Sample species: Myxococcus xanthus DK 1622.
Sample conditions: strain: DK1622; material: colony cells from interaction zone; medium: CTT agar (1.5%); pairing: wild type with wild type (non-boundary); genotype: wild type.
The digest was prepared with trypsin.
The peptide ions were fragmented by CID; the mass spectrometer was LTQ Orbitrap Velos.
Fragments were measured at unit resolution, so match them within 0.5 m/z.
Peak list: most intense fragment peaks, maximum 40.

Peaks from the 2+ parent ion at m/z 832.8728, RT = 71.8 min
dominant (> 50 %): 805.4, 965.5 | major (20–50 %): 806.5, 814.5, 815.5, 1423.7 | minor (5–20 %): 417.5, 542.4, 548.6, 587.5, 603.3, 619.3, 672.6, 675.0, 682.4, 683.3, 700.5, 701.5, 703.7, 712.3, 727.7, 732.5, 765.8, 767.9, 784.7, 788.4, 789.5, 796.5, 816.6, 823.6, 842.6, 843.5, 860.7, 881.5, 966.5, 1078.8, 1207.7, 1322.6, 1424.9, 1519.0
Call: LQTDELC[Carbamidomethyl]PC[Carbamidomethyl]NWTK 99%
Molecular formula: C70H109N19O24S2
Calculated monoisotopic mass: 1663.7334 Da
Error: -1.4 ppm
Share of listed intensity explained: 63%
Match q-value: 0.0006
Species: Myxococcus xanthus
Measured neutral mass: 1663.731 Da
Termini: one end was not made by the enzyme
Peak identities: 548.6 = y4, 587.5 = b5, 672.6 = a6, 682.4 = b6-H2O, 700.5 = b6, 701.5 = b6 M+1, 703.7 = y11-H2O²⁺, 712.3 = y11²⁺, 788.4 = y6-NH3, 805.4 = y6, 806.5 = y6 M+1, 842.6 = b7-H2O, 860.7 = b7, 965.5 = y7, 966.5 = y7 M+1, 1078.8 = y8, 1207.7 = y9, 1322.6 = y10, 1423.7 = y11, 1424.9 = y11 M+1